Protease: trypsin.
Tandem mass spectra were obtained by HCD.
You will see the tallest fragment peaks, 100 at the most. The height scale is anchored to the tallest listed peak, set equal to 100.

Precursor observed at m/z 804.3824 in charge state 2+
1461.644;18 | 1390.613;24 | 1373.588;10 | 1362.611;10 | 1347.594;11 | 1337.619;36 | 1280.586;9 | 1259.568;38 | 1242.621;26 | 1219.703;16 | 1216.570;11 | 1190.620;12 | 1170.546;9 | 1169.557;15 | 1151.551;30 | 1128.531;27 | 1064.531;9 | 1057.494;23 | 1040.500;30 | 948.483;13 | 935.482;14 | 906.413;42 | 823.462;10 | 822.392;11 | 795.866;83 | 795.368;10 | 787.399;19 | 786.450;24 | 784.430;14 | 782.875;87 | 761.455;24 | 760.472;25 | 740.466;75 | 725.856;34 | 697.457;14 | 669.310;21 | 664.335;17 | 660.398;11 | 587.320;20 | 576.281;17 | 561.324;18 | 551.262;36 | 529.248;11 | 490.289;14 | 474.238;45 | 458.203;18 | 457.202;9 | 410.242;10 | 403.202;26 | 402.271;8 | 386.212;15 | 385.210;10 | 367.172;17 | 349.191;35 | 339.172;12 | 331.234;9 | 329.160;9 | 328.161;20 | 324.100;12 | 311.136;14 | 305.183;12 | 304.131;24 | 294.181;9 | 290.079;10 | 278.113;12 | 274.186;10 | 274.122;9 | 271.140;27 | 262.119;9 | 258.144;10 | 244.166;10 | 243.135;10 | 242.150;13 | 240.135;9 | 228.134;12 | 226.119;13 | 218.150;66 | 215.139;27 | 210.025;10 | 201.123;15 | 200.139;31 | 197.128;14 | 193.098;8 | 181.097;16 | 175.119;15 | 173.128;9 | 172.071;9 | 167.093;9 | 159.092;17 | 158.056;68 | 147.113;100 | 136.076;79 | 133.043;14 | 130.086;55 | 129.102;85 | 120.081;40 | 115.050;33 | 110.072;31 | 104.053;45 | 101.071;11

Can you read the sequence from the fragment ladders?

Precursor neutral mass is 1606.750 Da (m/z 804.3824, charge state 2+).

With water plus a proton (19.018) as the starting point, the y ladder from the C-terminus reads:
y1 147.113: +128.095 = K
y2 218.150: +71.037 = A
y3 349.191: +131.041 = M
y5 551.262: +202.071 = a gap that fits A + M, or D + S (order open)
y7 822.392: +271.130 = a gap that fits D + R (order open)
y8 935.482: +113.090 = L/I
y9 1064.531: +129.049 = E
y10 1151.551: +87.020 = S
y11 1280.586: +129.035 = E
y12 1337.619: +57.033 = G
What is left from the last y ion to MH+: 270.14 = a gap that fits N + R (order open)

The b ladder begins at 1.007 (a proton) and is read from the N-terminus:
b1 158.056: +157.049 = N with the terminal +43.01
b2 271.140: +113.084 = L/I
b3 328.161: +57.021 = G
b4 457.202: +129.041 = E
b 1057.494: +600.292 = an open gap
b 1128.531: +71.037 = A
b 1259.568: +131.037 = M
b 1390.613: +131.045 = M
b 1461.644: +71.031 = A
MH+ less water exceeds the last b ion by 128.10, corresponding to K

These steps get as far as [Carbamyl]-NLGESEL[271.130]AMMAK, leaving the gaps open. L = Leu or Ile.

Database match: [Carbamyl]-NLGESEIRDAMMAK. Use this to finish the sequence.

- RD: calculated 271.128, observed 271.130
The peptide's calculated mass is 1606.744 Da.

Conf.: confident
Ion assignments: 147.113 y(1), 129.102 y(1)-H2O, 795.866 p-NH3 2+, 158.056 b(1), 218.150 y(2), 130.086 y(1)-NH3, 104.053 Imm-M, 1259.568 b(11), 551.262 y(5), 1337.619 y(12), 349.191 y(3), 725.856 y(13) 2+, 200.139 y(2)-H2O, 1151.551 y(10), 1128.531 b(10), 271.140 b(2), 1390.613 b(12), 1057.494 b(9), 669.310 y(12) 2+, 328.161 b(3), 1461.644 b(13), 576.281 y(10) 2+, 201.123 y(2)-NH3, 311.136 b(3)-NH3, 935.482 y(8), 822.392 y(7), 529.248 b(9) 2+, 795.368 p-H2O 2+, 1373.588 b(12)-NH3, 1362.611 a(12), 1280.586 y(11), 457.202 b(4), 1064.531 y(9)